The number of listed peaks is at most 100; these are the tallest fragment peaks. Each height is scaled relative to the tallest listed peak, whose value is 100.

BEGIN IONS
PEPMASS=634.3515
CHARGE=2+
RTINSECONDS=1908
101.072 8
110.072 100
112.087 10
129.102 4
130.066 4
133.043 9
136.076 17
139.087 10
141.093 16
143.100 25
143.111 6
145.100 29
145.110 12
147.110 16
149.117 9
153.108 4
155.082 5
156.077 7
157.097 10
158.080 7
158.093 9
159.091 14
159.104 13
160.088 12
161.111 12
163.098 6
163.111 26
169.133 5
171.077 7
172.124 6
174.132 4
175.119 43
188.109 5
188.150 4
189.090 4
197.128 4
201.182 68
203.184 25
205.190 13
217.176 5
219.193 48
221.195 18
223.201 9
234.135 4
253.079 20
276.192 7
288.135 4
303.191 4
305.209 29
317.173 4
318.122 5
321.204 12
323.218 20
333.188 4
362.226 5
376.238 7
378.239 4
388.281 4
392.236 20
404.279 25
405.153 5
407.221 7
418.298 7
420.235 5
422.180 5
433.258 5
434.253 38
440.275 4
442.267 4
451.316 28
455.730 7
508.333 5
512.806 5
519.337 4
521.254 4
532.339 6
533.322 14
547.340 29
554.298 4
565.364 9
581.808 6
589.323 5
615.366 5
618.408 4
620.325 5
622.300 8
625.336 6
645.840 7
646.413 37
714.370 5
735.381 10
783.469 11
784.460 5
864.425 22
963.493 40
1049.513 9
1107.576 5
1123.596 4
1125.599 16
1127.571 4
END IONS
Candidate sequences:
1) [iTRAQ8plex]-VELTVSC[Carbamidomethyl]R (low)
2) [iTRAQ8plex]-VEITVSC[Carbamidomethyl]R (low)
Peak identities under the best match:
imm(R-17): 112.09
imm(C(cam)): 133.04
y1-17: 158.09
y1: 175.12
y2-17: 318.12
b1: 404.28
y3-17: 405.15
y3: 422.18
y4: 521.25
b2: 533.32
a3: 618.41
y5: 622.30
prec-18^2: 625.34
b3: 646.41
y6: 735.38
y7: 864.43

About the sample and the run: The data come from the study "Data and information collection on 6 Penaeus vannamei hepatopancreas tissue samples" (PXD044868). The sample was sourced from Penaeus vannamei. Sample details: material: hepatopancreas; treatment: white spot syndrome virus infection; time: 12 h post infection. Protein cleavage by trypsin. Mass spectrometer used: Q Exactive HF.